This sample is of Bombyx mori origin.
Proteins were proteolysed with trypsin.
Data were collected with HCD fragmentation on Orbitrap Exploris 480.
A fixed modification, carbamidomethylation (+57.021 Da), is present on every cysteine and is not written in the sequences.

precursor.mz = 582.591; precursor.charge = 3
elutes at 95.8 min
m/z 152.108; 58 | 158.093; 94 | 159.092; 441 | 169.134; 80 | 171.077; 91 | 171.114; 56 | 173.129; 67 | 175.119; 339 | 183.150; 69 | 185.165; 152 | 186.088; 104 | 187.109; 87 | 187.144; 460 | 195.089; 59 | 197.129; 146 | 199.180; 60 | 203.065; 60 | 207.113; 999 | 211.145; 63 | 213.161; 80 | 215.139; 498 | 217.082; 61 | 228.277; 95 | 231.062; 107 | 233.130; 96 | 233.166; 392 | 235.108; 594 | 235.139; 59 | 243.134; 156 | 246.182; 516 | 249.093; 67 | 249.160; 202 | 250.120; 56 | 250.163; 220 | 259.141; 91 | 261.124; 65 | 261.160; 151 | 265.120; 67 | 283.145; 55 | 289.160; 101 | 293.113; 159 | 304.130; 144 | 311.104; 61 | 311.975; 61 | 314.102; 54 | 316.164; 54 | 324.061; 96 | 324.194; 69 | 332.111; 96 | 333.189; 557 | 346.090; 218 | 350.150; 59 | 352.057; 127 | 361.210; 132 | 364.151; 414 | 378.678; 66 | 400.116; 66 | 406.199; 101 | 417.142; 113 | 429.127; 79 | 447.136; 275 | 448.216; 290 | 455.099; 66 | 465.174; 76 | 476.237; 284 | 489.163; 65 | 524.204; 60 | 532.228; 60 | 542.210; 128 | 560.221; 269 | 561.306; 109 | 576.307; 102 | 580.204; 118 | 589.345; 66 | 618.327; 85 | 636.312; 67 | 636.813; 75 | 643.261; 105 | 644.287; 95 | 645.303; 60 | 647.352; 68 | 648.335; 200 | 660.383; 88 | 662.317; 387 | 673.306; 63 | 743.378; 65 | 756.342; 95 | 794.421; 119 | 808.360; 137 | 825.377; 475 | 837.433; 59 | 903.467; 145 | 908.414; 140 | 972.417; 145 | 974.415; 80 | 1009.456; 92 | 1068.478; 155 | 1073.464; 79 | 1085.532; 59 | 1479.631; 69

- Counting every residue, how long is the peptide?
  Peptide length = 14 residues.

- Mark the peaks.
  246.182 = y2 +VK, 361.210 = y3 +D, 476.237 = y4 +D, 662.317 = y5 +W, 825.377 = y6 +Y, 972.417 = y7 +M[+15.9949], 1073.464 = y8 +T, 215.139 = b2 +IT, 560.221 = b5 +DDD, 673.306 = b6 +L, 808.360 = y6-NH3, 908.414 = y7-CH4SO, 197.129 = b2-H2O, 542.210 = b5-H2O, 756.342 = b7-H2O, 187.144 = a2, 532.228 = a5, 332.111 = int TDD, 346.090 = int DDD, 417.142 = int WDD, 447.136 = int TDDD, 580.204 = int YWDD, 159.092 = immonium W

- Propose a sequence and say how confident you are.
  ITDDDLTM[+15.9949]YWDDVK
Assignment confidence: almost certain, 99%